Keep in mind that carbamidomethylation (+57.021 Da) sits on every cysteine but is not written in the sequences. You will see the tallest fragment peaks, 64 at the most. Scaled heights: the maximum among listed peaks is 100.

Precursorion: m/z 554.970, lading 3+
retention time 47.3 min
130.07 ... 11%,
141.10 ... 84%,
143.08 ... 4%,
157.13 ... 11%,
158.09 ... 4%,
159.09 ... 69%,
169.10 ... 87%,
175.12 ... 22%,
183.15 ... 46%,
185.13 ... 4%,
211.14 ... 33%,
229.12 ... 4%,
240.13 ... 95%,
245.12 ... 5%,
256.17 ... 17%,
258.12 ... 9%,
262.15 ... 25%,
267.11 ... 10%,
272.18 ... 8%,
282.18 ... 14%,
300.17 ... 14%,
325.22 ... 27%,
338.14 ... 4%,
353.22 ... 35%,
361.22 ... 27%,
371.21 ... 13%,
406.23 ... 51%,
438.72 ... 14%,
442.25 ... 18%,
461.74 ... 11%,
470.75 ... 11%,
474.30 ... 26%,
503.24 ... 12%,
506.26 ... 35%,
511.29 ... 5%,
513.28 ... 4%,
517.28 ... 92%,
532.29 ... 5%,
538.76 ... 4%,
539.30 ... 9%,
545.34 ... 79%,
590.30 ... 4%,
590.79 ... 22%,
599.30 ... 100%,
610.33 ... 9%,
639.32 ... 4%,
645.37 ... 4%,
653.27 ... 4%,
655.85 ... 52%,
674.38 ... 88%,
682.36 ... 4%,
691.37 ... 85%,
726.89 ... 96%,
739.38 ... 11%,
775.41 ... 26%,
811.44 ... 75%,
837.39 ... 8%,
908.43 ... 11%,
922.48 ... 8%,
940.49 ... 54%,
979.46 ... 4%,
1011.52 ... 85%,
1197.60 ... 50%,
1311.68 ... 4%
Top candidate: LPAALWAEHEALVSR (high)
Modifications: none | Chemical formula: C76H119N21O21 | Theoretical neutral mass: 1661.8889 Da | Share of listed intensity explained: 94% | Bond coverage: 14 of 14 | From protein: Phosphoenolpyruvate carboxykinase [GTP] (pckG, Q0RCJ7) | Species: Frankia alni | Order not shown by the fragments: none
Peaks accounted for: 141.10 int PA-28; 143.08 int AA; 157.13 int AL-28; 158.09 y1-17; 159.09 imm. W; 169.10 int PA; 175.12 y1; 183.15 a2; 185.13 int AL; 211.14 b2; 240.13 int PAA; 245.12 y2-17; 256.17 int AAL; 258.12 int WA; 262.15 y2; 267.11 int EH; 272.18 int LW-28; 282.18 b3; 300.17 int LW; 325.22 a4; 338.14 int AEH; 353.22 b4; 361.22 y3; 371.21 int ALW; 406.23 y7^2; 442.25 int AALW; 461.74 y8-18^2; 470.75 y8^2; 474.30 y4; 506.26 y9^2; 517.28 y14^3; 539.30 int PAALW; 545.34 y5; 590.30 y10-18^2; 590.79 y10-17^2; 599.30 y10^2; 610.33 int PAALWA; 655.85 y11^2; 674.38 y6; 682.36 y12-18^2; 691.37 y12^2; 726.89 y13^2; 775.41 y14^2; 811.44 y7; 922.48 y8-18; 940.49 y8; 1011.52 y9; 1197.60 y10

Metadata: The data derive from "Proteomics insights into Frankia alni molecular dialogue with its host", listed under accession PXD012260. Sample source (organism): Frankia alni ACN14a. Conditions of this sample: strain: ACN14a. The proteins were cleaved with trypsin. The instrument in this experiment was Q Exactive.